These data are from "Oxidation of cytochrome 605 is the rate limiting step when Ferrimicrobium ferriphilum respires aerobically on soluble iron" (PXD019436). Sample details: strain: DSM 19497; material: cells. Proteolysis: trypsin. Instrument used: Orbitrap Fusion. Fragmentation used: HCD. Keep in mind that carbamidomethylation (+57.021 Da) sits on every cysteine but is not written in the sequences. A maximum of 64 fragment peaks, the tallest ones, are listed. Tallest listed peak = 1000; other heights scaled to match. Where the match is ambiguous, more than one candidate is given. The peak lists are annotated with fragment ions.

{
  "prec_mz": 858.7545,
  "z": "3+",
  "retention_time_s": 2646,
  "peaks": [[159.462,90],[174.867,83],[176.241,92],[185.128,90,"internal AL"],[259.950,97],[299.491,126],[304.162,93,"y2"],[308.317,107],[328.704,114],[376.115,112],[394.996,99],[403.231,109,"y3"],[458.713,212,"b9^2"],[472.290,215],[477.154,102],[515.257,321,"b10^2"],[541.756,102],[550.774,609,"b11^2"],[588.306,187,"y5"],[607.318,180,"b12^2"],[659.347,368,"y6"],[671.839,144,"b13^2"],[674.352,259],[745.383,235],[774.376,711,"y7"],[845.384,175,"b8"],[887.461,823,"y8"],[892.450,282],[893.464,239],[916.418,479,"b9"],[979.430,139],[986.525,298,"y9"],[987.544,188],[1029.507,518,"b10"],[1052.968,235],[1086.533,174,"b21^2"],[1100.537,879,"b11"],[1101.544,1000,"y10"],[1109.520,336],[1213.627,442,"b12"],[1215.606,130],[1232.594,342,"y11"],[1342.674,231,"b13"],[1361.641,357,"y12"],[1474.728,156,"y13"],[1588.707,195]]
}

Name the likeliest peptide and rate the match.
HFTSSGLDALAIEMDVLDANAVER (0.99)

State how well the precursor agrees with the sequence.
Theoretical m/z = 858.7550, thus error = -0.6 ppm.

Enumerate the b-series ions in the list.
b8, b9, b10, b11, b12, b13 and b21.

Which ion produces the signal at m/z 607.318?
The annotation at m/z 607.318 is b12^2, which stands for the first 12 residues (HFTSSGLDALAI), charge 2+.

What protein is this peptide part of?
Gluconate 5-dehydrogenase (gno, A0A0D8FTQ0), residues 40 to 63.